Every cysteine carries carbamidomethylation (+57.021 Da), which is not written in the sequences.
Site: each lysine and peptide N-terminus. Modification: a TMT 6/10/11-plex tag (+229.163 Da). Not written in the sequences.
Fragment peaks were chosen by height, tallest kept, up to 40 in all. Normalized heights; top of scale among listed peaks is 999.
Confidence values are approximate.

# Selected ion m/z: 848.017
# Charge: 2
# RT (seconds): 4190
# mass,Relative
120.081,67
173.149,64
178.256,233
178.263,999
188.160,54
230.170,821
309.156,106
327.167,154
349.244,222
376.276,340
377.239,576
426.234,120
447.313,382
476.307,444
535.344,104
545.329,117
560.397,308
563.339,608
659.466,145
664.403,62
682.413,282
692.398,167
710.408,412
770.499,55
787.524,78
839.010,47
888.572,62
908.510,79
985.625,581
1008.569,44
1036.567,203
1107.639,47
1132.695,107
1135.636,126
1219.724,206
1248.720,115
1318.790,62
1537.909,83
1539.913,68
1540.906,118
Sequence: FVSFPTQVLAK (very high)
Mods: only the fixed ones
Elemental formula: C76[13C]8H133N15[15N]2O19
Calculated monoisotopic mass: 1694.0173 Da
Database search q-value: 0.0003
Measured neutral mass: 1694.019 Da
Fragment assignments: y1 at 376.28, y2 at 447.31, y3 at 560.40, y4 at 659.47, y5 at 787.52, y6 at 888.57, y7 at 985.63, y8 at 1132.70, y9 at 1219.72, y10 at 1318.79, b1 at 377.24, b2 at 476.31, b3 at 563.34, b4 at 710.41, b6 at 908.51, b7 at 1036.57, b8 at 1135.64, b9 at 1248.72, y5-NH3 at 770.50, b3-H2O at 545.33, b4-H2O at 692.40, a1 at 349.24, a3 at 535.34, a4 at 682.41, a7 at 1008.57, a8 at 1107.64, parent-H2O^2 at 839.01, int(PTQ-H2O) at 309.16, int(PTQ) at 327.17, int(PTQV) at 426.23, immonium F at 120.08, intact tag at 230.17

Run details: This one is from Cricetulus griseus. Sample details: tmt channels: CHO-K1-IgG cells, CHL-YN-IgG cells, lung tissue (triplicates); fraction: 23. Proteolysis: trypsin. Instrument used: Orbitrap Fusion Lumos. Fragmentation used: HCD.